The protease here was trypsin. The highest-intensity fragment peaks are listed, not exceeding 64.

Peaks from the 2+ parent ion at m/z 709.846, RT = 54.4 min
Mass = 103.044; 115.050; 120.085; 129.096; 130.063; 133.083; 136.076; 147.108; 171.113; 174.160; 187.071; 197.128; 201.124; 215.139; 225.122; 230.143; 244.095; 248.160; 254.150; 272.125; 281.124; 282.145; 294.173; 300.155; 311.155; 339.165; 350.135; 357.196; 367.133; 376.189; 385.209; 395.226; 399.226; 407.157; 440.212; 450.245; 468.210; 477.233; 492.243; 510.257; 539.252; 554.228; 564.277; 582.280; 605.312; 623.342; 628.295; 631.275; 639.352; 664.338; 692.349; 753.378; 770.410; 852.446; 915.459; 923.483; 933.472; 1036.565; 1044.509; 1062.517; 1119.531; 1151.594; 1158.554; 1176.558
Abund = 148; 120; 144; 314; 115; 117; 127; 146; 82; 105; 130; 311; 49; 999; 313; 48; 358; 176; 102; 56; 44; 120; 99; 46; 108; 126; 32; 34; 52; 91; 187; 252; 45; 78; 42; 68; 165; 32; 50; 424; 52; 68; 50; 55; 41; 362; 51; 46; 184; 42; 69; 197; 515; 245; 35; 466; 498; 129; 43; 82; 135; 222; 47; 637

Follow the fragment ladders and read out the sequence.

Precursor neutral mass is 1417.677 Da (m/z 709.846, charge state 2+).

For the y series, read from the C-terminus and start from water plus a proton (19.018):
y2 248.160: +229.142 = a gap that could be K + T
y3 395.226: +147.066 = F
y4 510.257: +115.031 = D
y5 623.342: +113.085 = L/I
y6 770.410: +147.068 = F
y7 933.472: +163.062 = Y
y8 1062.517: +129.045 = E
y9 1119.531: +57.014 = G
y10 1176.558: +57.027 = G
Delta (MH+ - last y): 242.13 = a gap that could be E + L/I, or K + N

What the steps support is (242.13 Da)GGEYFLDF(229.142 Da); they leave the rest open. L is written for L/I.

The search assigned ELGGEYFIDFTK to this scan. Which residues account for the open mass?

- EL: calculated 242.127, observed 242.13
- TK: calculated 229.143, observed 229.142
Total: 1417.677 Da calculated, 1417.677 Da from the precursor.

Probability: 99%
Peak assignments:
115.050: int. GG
136.076: immonium Y
171.113: int. LG
187.071: int. GE
215.139: a2
225.122: b2-H2O
244.095: int. GGE
248.160: y2
282.145: b3-H2O
300.155: b3
339.165: b4-H2O
350.135: int. GEY
376.189: int. FID
395.226: y3
407.157: int. GGEY
468.210: b5-H2O
477.233: int. IDFT
492.243: y4-H2O
510.257: y4
539.252: int. YFID
623.342: y5
631.275: b6-H2O
753.378: y6-NH3
770.410: y6
915.459: y7-H2O
933.472: y7
1044.509: y8-H2O
1062.517: y8
1119.531: y9
1158.554: y10-H2O
1176.558: y10